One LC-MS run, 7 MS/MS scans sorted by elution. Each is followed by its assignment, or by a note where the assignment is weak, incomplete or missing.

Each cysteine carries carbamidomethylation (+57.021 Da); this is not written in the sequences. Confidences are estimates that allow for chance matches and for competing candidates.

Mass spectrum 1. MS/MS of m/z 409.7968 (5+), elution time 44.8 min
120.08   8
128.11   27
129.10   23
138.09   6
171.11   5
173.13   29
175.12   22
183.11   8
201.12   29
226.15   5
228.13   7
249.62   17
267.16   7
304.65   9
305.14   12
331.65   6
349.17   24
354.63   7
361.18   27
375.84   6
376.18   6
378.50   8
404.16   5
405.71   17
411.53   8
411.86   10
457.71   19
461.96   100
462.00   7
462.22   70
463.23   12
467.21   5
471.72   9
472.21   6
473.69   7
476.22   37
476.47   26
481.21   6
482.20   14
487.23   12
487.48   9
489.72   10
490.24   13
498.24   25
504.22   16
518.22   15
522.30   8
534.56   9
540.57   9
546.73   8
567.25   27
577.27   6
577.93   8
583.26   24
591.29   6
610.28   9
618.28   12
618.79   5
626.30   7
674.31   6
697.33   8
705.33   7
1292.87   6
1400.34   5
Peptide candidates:
1. VTPKEEEVGLDLAQHGER and a calcium ion in place of two protons (+37.947 Da), position not fixed by the fragments | 0.90
Interpreted peaks: a2+ at 173.13 | y1+ at 175.12 | b2-H2O+ at 183.11 | b2+ at 201.12 | y4++ at 249.62 | y5-H2O++ at 304.65 | y5-NH3++ at 305.14 | y6++ at 349.17 | y3+ at 361.18 | y10+++ at 378.50 | y7++ at 405.71 | y11+++ at 411.53 | y11+++ isotope at 411.86 | y8-NH3++ at 473.69 | y4-NH3+ at 481.21 | y8++ at 482.20 | y4+ at 498.24 | y14+++ at 540.57 | y10++ at 567.25 | y15+++ at 583.26 | b11++ at 618.28 | y5+ at 626.30 | y6+ at 697.33

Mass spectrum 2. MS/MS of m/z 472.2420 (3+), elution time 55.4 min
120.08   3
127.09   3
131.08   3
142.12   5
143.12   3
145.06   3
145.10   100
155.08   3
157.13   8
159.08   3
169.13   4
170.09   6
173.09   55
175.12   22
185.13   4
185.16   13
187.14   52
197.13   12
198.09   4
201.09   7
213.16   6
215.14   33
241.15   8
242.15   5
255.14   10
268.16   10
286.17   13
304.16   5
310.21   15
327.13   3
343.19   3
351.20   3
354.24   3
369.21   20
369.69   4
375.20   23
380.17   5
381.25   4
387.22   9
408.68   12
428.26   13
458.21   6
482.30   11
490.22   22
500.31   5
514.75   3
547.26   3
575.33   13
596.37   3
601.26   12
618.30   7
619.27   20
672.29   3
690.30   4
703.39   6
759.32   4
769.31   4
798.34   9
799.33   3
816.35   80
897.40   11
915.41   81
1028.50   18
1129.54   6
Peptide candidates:
1. TALTIVGS[-18.0106]AEDAER | 0.90
Modified residues: dehydration on S8; Stretches of unproven order: T1-A2
Interpreted peaks: a2+ at 145.10 | b2-H2O+ at 155.08 | int. AL-CO at 157.13 | b2+ at 173.09 | y1+ at 175.12 | int. AL at 185.13 | int. IV-CO at 185.16 | int. LT-CO at 187.14 | int. LT-H2O at 197.13 | int. GS[-18.0106]A at 198.09 | int. AE at 201.09 | int. IV at 213.16 | int. LT at 215.14 | b3-H2O+ at 268.16 | b3+ at 286.17 | y2+ at 304.16 | int. GS[-18.0106]AE at 327.13 | b4-H2O+ at 369.21 | y3+ at 375.20 | y7++ at 380.17 | b4+ at 387.22 | y8++ at 408.68 | y9++ at 458.21 | b5-H2O+ at 482.30 | y4+ at 490.22 | b5+ at 500.31 | y10++ at 514.75 | y5-H2O+ at 601.26 | y5+ at 619.27 | y6-H2O+ at 672.29 | y6+ at 690.30 | y7+ at 759.32 | y8-H2O+ at 798.34 | y8+ at 816.35 | y9-H2O+ at 897.40 | y9+ at 915.41 | y10+ at 1028.50 | y11+ at 1129.54

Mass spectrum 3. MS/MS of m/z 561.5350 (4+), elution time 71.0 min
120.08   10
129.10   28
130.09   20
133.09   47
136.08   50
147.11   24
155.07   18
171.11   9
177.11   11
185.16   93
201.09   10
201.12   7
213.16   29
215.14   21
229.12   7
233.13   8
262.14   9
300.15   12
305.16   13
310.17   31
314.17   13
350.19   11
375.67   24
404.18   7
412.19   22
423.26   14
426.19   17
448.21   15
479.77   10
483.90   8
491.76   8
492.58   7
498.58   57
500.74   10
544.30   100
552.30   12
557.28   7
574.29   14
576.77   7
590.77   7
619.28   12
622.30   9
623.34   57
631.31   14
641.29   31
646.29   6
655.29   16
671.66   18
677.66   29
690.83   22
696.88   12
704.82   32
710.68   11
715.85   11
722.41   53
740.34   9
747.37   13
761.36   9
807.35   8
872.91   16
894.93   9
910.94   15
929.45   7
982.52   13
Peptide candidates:
1. LVELGAETPAKNPYVAELYK + a calcium ion in place of two protons (+37.947 Da) (site open) | 0.90
Interpreted peaks: y1-H2O+ at 129.10 | y1-NH3+ at 130.09 | immonium Y at 136.08 | y1+ at 147.11 | int. LG at 171.11 | a2+ at 185.16 | int. AE at 201.09 | int. VE-CO at 201.12 | b2+ at 213.16 | int. VE at 229.12 | int. ELG at 300.15 | y2+ at 310.17 | int. AEL at 314.17 | y3+ at 423.26 | y8++ at 491.76 | y4+ at 552.30 | precursor-NH3++++ at 557.28 | b11++ at 574.29 | b12-H2O++ at 622.30 | y5+ at 623.34 | b12++ at 631.31 | y18+++ at 677.66 | y12++ at 696.88 | y19+++ at 710.68 | y6+ at 722.41 | b14++ at 761.36 | y16++ at 894.93 | b17++ at 910.94 | y8+ at 982.52

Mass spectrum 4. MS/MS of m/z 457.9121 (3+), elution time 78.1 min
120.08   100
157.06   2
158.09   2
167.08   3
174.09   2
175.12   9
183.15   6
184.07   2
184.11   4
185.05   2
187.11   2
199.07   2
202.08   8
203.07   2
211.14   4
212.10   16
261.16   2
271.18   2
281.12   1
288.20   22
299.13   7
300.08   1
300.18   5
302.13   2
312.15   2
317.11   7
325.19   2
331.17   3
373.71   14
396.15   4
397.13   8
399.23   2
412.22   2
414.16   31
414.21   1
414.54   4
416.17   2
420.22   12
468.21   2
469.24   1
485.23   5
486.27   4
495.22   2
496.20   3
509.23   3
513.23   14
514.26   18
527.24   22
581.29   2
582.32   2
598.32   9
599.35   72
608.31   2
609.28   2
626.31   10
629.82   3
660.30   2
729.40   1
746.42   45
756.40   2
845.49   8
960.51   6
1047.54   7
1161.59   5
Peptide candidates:
1. LPNSDVFLSE[-18.0106]IR | 0.60
2. LPNSDVFLS[-18.0106]EIR | 0.30
Positional isomers that this scan does not fully resolve.
Interpreted peaks, taking the likeliest candidate: immonium F at 120.08 | y1-NH3+ at 158.09 | int. NS-CO at 174.09 | y1+ at 175.12 | a2+ at 183.15 | int. NS-H2O at 184.07 | int. PN-CO at 184.11 | int. SD-H2O at 185.05 | int. SE[-18.0106] at 199.07 | int. NS at 202.08 | int. SD at 203.07 | b2+ at 211.14 | int. PN at 212.10 | int. FL at 261.16 | y2-NH3+ at 271.18 | int. PNS-H2O at 281.12 | y2+ at 288.20 | int. PNS at 299.13 | y5++ at 300.18 | int. SDV at 302.13 | int. LSE[-18.0106] at 312.15 | int. NSD at 317.11 | b3+ at 325.19 | y6++ at 373.71 | y3+ at 399.23 | b4+ at 412.22 | int. PNSD at 414.16 | int. NSDV at 416.17 | y11+++ at 420.22 | y4-NH3+ at 469.24 | y4+ at 486.27 | b5-H2O+ at 509.23 | int. PNSDV at 513.23 | b5+ at 527.24 | y10++ at 581.29 | y5-NH3+ at 582.32 | a6+ at 598.32 | y5+ at 599.35 | b6-H2O+ at 608.31 | b6-NH3+ at 609.28 | b6+ at 626.31 | y11++ at 629.82 | int. PNSDVF at 660.30 | y6-NH3+ at 729.40 | y6+ at 746.42 | y7+ at 845.49 | y8+ at 960.51 | y9+ at 1047.54 | y10+ at 1161.59

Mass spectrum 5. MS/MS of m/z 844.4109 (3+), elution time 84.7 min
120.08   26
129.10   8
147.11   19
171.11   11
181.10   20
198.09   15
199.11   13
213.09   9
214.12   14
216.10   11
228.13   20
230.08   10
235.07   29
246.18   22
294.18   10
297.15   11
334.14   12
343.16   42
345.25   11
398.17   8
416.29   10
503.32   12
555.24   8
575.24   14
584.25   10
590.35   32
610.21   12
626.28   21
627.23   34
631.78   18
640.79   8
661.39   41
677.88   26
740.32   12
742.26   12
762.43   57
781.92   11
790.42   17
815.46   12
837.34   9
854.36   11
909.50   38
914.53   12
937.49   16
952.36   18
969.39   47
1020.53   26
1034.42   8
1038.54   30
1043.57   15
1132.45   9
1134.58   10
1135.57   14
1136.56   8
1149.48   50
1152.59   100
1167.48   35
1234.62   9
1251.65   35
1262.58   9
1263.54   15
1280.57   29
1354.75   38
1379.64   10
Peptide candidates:
1. INDPDANNDPTLVNT[+27.9949]FTASSAVVK | 0.85
2. INDPDANNDPTLVNTFT[+27.9949]ASSAVVK | 0.05
Positional isomers that this scan does not fully resolve.
Modified residues: formylation on T15; Stretches of unproven order: I1-N2, P4-D5, P10-T11
Interpreted peaks, taking the likeliest candidate: immonium F at 120.08 | y1-H2O+ at 129.10 | y1+ at 147.11 | int. AV at 171.11 | int. PT-H2O at 181.10 | int. PT at 199.11 | int. DP at 213.09 | int. VN at 214.12 | b2+ at 228.13 | int. ND at 230.08 | y2+ at 246.18 | b3+ at 343.16 | y3+ at 345.25 | int. PDAN at 398.17 | y4+ at 416.29 | y5+ at 503.32 | b5+ at 555.24 | y6+ at 590.35 | b6+ at 626.28 | int. PDANND at 627.23 | y7+ at 661.39 | b7+ at 740.32 | y8+ at 762.43 | y15++ at 781.92 | b8-NH3+ at 837.34 | b8+ at 854.36 | y9+ at 909.50 | b9-NH3+ at 952.36 | b9+ at 969.39 | y10-H2O+ at 1020.53 | y10+ at 1038.54 | y11-H2O+ at 1134.58 | b11-H2O+ at 1149.48 | y11+ at 1152.59 | b11+ at 1167.48 | y12-NH3+ at 1234.62 | y12+ at 1251.65 | b12-NH3+ at 1263.54 | b12+ at 1280.57 | b13+ at 1379.64

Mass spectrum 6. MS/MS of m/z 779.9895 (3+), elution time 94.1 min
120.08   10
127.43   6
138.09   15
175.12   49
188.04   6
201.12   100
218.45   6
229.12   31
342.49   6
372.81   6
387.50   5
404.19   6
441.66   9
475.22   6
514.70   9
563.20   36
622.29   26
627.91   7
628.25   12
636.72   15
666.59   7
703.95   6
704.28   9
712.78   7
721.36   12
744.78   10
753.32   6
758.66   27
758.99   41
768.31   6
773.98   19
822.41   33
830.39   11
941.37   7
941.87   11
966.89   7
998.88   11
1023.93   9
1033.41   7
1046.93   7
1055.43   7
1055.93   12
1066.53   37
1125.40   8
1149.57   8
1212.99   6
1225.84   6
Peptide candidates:
1. DIIDSQGDAGDM[+15.9949]PFTVFANDR with a calcium ion in place of two protons (+37.947 Da) (unlocalised) | 0.90
Interpreted peaks: immonium F at 120.08 | y1+ at 175.12 | a2+ at 201.12 | b2+ at 229.12 | y3+ at 404.19 | y4+ at 475.22 | y5+ at 622.29 | y19+++ at 703.95 | y19+++ isotope at 704.28 | y6+ at 721.36 | precursor-CH4SO+++ at 758.66 | precursor-CH4SO+++ isotope at 758.99 | precursor-H2O+++ at 773.98 | y7+ at 822.41 | y17++ at 941.37 | y17++ isotope at 941.87 | y18-CH4SO++ at 966.89 | y18++ at 998.88 | y19++ at 1055.43 | y19++ isotope at 1055.93 | y9+ at 1066.53 | b11+ at 1125.40 | y10-CH4SO+ at 1149.57

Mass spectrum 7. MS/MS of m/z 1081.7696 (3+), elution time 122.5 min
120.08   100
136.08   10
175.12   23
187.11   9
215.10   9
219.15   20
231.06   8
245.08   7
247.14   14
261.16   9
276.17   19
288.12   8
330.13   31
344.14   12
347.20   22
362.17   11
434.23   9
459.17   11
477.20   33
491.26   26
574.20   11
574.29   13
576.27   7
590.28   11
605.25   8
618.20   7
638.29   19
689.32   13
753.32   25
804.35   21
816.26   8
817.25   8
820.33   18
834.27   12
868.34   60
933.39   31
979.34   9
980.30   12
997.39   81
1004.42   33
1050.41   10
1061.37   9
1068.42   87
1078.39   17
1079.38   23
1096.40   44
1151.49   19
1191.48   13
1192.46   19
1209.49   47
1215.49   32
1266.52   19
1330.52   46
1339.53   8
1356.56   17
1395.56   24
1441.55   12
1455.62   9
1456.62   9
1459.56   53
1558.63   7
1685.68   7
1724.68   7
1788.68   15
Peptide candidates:
1. NDN[+0.9840]GTDSEYVIFVDDVEDFAEDDM[+15.9949]GSATR | 0.50
2. N[+0.9840]DNGTDSEYVIFVDDVEDFAEDDM[+15.9949]GSATR | 0.45
Positional isomers that this scan does not fully resolve.
Interpreted peaks, taking the likeliest candidate: immonium F at 120.08 | immonium Y at 136.08 | y1+ at 175.12 | int. VD-CO at 187.11 | int. VD at 215.10 | int. FV-CO at 219.15 | int. DN[+0.9840] at 231.06 | int. ED at 245.08 | int. FV at 247.14 | int. IF at 261.16 | y2+ at 276.17 | int. VDD at 330.13 | int. DVE at 344.14 | y3+ at 347.20 | int. FVD at 362.17 | y4+ at 434.23 | int. DDVE at 459.17 | int. FVDD at 477.20 | y5+ at 491.26 | y6-CH4SO+ at 574.29 | b6+ at 618.20 | y6+ at 638.29 | y7-CH4SO+ at 689.32 | y7+ at 753.32 | y8-CH4SO+ at 804.35 | b8-H2O+ at 816.26 | b8-NH3+ at 817.25 | b8+ at 834.27 | y8+ at 868.34 | y9-CH4SO+ at 933.39 | b9-NH3+ at 980.30 | y9+ at 997.39 | y10-CH4SO+ at 1004.42 | y10-H2O+ at 1050.41 | y10+ at 1068.42 | b10-H2O+ at 1078.39 | b10-NH3+ at 1079.38 | b10+ at 1096.40 | y11-CH4SO+ at 1151.49 | b11-H2O+ at 1191.48 | b11-NH3+ at 1192.46 | b11+ at 1209.49 | y11+ at 1215.49 | y12-CH4SO+ at 1266.52 | y12+ at 1330.52 | b12-NH3+ at 1339.53 | b12+ at 1356.56 | y13-CH4SO+ at 1395.56 | y13-H2O+ at 1441.55 | b13+ at 1455.62 | b13+ isotope at 1456.62 | y13+ at 1459.56 | y14+ at 1558.63 | b15+ at 1685.68 | y16-CH4SO+ at 1724.68 | y16+ at 1788.68

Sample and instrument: Sample source (organism): Nitrososphaera viennensis EN76. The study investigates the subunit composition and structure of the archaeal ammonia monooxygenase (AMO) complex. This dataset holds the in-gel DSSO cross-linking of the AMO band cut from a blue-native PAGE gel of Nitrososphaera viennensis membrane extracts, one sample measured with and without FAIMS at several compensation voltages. Proteins were cut into peptides with trypsin. The mass spectrometer used was Q Exactive HF, with HCD as the fragmentation method.